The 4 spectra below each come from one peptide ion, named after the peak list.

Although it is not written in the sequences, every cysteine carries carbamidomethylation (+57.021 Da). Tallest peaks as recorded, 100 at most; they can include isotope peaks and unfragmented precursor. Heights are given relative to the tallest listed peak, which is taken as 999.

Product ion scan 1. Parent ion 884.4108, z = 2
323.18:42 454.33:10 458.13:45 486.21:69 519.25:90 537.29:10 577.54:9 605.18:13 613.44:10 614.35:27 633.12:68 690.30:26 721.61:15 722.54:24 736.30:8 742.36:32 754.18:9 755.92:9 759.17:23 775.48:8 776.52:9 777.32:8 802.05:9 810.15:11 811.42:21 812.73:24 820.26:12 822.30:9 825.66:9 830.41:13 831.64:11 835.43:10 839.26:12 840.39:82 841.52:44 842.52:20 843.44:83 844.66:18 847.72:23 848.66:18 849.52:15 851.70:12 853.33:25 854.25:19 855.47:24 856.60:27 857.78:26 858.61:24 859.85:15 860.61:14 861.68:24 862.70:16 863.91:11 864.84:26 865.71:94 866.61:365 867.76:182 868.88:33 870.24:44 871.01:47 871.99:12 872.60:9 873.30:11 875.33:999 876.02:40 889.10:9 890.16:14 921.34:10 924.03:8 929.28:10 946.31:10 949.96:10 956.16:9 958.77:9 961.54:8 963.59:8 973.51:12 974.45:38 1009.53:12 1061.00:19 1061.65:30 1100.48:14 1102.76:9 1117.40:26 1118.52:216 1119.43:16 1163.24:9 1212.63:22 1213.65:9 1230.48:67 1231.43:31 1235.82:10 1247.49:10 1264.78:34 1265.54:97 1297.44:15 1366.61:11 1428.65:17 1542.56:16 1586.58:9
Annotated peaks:
m/z 323.18: b3-NH3
m/z 486.21: b4-NH3
m/z 614.35: y5
m/z 690.30: b6-NH3
m/z 742.36: y6
m/z 811.42: y14-H2O 2+
m/z 843.44: y7
m/z 875.33: p-H2O 2+
m/z 974.45: y8
m/z 1118.52: y10
m/z 1119.43: y10 isotope
m/z 1265.54: y11
Top hit: QPNYFGSMTQCSTLK[+6.0201] - very high

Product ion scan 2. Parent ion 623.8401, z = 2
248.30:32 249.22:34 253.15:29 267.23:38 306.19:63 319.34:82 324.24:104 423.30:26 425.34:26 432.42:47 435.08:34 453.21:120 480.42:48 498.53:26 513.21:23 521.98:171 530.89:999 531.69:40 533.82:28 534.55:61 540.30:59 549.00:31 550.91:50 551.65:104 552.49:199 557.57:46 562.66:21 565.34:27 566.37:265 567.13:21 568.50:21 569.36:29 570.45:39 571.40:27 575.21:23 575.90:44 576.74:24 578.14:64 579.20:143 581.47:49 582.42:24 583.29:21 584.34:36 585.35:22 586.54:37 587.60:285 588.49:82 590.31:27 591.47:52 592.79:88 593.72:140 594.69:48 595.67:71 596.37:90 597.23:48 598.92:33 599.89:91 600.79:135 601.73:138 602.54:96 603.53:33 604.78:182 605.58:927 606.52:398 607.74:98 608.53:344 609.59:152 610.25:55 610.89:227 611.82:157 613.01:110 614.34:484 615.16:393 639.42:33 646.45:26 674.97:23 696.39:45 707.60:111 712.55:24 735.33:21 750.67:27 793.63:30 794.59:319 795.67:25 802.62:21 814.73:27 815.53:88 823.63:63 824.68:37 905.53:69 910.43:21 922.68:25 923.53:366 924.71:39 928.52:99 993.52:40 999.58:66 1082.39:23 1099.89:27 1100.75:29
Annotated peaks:
m/z 306.19: b3-H2O
m/z 324.24: b3
m/z 425.34: a4
m/z 453.21: b4
m/z 521.98: y10-H2O 2+
m/z 530.89: y10 2+
m/z 540.30: b5
m/z 551.65: y5
m/z 566.37: y11 2+
m/z 591.47: y6-NH3
m/z 608.53: y6
m/z 609.59: y6 isotope
m/z 614.34: p-H2O 2+
m/z 639.42: b6
m/z 696.39: b7
m/z 707.60: y7
m/z 794.59: y8
m/z 795.67: y8 isotope
m/z 922.68: b9
m/z 923.53: y9
m/z 924.71: y9 isotope
m/z 993.52: b10
Top hit: DAHESVGLIATK[+6.0201] - very high

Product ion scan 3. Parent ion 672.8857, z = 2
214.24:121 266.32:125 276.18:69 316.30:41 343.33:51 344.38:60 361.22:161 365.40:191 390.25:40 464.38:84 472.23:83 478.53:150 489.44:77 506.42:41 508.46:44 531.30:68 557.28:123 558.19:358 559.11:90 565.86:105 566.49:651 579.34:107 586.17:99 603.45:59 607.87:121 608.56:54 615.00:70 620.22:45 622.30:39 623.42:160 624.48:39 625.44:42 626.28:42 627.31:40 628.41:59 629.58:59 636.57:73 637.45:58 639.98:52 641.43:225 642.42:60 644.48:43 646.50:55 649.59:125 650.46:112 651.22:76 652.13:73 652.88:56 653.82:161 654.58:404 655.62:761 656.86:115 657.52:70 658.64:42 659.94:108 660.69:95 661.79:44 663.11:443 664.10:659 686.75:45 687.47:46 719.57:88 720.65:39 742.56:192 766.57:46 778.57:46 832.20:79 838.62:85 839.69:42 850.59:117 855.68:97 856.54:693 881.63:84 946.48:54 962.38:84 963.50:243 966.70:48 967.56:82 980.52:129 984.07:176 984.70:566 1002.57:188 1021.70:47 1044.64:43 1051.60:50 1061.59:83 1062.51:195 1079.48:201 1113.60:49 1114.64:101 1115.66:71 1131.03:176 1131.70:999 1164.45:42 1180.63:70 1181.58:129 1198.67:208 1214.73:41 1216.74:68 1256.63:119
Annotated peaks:
m/z 214.24: b2
m/z 266.32: y2
m/z 343.33: b3-H2O
m/z 361.22: b3
m/z 365.40: y3
m/z 472.23: b4-NH3
m/z 478.53: y4
m/z 566.49: y9 2+
m/z 603.45: b5
m/z 623.42: y10 2+ or y5-H2O
m/z 641.43: y5
m/z 642.42: y5 isotope
m/z 664.10: p-H2O 2+
m/z 742.56: y6
m/z 856.54: y7
m/z 963.50: b8-NH3
m/z 966.70: y8-H2O
m/z 967.56: y8-NH3
m/z 980.52: b8
m/z 984.70: y8
m/z 1051.60: a9
m/z 1061.59: b9-H2O
m/z 1062.51: b9-NH3
m/z 1079.48: b9
m/z 1113.60: y9-H2O
m/z 1114.64: y9-NH3
m/z 1115.66: y9-NH3 isotope
m/z 1131.70: y9
Top hit: VNFQNTYIVLK[+6.0201] - very high

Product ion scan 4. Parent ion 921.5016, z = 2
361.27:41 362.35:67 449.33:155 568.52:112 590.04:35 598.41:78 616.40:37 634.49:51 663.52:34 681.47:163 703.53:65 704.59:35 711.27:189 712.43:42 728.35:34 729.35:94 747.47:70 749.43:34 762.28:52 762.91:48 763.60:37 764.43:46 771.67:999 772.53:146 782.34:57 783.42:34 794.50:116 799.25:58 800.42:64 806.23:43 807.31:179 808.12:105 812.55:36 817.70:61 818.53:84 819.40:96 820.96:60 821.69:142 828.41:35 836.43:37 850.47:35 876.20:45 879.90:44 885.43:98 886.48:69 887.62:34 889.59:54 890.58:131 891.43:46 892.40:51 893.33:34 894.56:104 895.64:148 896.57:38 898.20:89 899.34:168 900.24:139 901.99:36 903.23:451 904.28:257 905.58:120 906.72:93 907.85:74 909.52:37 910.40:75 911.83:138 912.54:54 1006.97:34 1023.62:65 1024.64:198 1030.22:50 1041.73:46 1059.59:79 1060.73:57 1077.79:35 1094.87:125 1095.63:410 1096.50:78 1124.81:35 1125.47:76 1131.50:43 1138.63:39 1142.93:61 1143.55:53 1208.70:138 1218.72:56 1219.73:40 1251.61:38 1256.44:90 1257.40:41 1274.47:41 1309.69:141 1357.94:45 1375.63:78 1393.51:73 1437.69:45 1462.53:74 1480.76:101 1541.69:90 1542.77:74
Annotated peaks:
m/z 568.52: y6
m/z 663.52: y7-H2O
m/z 681.47: y7
m/z 729.35: b7-H2O
m/z 747.47: b7
m/z 794.50: y8
m/z 800.42: b8-H2O
m/z 818.53: b8
m/z 895.64: y9
m/z 896.57: y9 isotope
m/z 912.54: p-H2O 2+
m/z 1024.64: y10
m/z 1095.63: y11
m/z 1096.50: y11 isotope
m/z 1143.55: b11-H2O
m/z 1208.70: y12
m/z 1309.69: y13
Top hit: SVSMQTIAETIILSSAGK[+6.0201] - very high

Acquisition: The sample comes from Saccharomyces cerevisiae. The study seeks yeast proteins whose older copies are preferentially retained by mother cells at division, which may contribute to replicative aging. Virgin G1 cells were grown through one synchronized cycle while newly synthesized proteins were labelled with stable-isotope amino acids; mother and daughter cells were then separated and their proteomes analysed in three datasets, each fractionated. Enzyme used for proteolysis: trypsin. Run on LTQ Orbitrap. MS2 resolution: low (0.5 m/z tolerance).